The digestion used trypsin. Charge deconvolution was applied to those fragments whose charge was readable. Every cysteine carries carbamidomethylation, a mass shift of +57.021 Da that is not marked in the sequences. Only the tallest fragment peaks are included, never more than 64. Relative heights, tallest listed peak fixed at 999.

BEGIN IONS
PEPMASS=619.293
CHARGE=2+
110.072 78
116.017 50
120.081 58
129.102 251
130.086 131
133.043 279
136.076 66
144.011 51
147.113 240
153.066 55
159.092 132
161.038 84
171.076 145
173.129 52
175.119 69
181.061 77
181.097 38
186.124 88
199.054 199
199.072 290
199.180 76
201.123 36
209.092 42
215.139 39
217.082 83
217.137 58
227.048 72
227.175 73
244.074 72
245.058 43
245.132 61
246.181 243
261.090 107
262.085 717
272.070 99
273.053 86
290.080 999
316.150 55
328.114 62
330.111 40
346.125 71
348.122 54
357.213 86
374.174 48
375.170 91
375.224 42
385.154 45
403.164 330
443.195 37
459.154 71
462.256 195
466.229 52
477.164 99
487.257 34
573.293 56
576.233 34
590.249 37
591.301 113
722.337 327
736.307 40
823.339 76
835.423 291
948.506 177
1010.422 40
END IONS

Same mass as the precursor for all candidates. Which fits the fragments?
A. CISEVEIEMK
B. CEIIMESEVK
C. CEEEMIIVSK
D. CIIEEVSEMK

It's B: CEIIMESEVK. Matched b and y ions by option: 1 for A, 10 for B, 3 for C and 2 for D.

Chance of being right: 99%
Explained peaks:
b2 290.08
a2 262.09
b3 403.16
y6 722.34
y7 835.42
ES-18 internal 199.07
a1 133.04
y1-18 129.10
y2 246.18
y1 147.11
y4 462.26
y8 948.51
y1-17 130.09
y5 591.30
ME internal 261.09
MESE internal 477.16
b2-18 272.07
a3 375.17
y3-18 357.21
ES internal 217.08
II-28 internal 199.18
II internal 227.18
ESE internal 346.13
ESE-18 internal 328.11
IM internal 245.13
IM-28 internal 217.14
y5-18 573.29
SEV internal 316.15
MES internal 348.12
IME internal 374.17
b3-18 385.15
y3 375.22
MES-18 internal 330.11
EIIM internal 487.26